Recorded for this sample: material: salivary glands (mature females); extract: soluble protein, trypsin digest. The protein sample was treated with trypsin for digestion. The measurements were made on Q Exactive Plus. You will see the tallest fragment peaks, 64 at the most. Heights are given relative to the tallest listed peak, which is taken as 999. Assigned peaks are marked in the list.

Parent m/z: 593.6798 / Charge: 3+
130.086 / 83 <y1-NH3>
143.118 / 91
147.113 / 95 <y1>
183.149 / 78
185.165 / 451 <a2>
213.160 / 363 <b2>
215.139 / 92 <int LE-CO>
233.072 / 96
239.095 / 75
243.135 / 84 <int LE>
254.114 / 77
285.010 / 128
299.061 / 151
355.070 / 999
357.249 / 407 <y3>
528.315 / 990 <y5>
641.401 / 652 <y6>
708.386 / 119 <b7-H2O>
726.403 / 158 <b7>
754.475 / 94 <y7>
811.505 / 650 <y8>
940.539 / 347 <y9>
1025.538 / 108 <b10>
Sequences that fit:
* VLEPSSILEGLIGNPIK (prob. 0.99)
Mods: none
Elemental formula: C81H139N19O25
Precursor mass error: -0.8 ppm
Explained intensity: 73%
Cleavages seen: 9 of 16
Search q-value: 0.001
Measured neutral mass: 1778.018 Da